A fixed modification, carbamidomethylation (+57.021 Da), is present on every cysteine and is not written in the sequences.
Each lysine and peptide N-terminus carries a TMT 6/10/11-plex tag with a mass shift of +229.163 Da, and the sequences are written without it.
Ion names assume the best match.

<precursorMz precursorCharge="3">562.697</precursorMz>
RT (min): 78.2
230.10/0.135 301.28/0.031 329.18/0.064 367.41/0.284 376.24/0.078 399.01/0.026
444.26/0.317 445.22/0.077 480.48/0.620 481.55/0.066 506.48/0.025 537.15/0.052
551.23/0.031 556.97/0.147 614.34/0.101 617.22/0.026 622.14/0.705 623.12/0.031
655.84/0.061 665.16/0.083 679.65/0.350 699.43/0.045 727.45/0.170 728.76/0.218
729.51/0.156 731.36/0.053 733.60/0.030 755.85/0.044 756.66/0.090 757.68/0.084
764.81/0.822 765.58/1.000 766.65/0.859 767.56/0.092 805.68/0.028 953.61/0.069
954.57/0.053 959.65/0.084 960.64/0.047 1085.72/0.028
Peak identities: 376.24 (y1 +K), 733.60 (y2 +K), 367.41 (y2++), 959.65 (y4 +PE), 480.48 (y4++), 622.14 (y7++ +LGL), 679.65 (y8++ +D), 329.18 (b1 +V), 444.26 (b2 +D), 614.34 (b4 +LG), 727.45 (b5 +L), 953.61 (b7 +PE), 655.84 (b8++ +K), 301.28 (a1), 445.22 (b2 M+1), 954.57 (b7 M+1), 960.64 (y4 M+1)
Top hit: VDLGLPEKK
Posterior probability: 0.99
Formula: C69[13C]12H139N14[15N]3O20; Theoretical neutral mass: 1685.0696 Da; Share of listed intensity explained: 43%; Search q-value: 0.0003; Source protein: Lysine-rich nucleolar protein 1 (KNOP1, Q1ED39); Location: 8-16; Taxon: Homo sapiens; Measured neutral mass: 1685.069 Da; Order not fixed by the main ion series: L3-G4, P6-E7

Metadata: Source organism: Homo sapiens. Conditions of this sample: fraction: 18. Protease: trypsin. Instrument: Orbitrap Fusion Lumos, CID. Fragment tolerance: 0.5 m/z.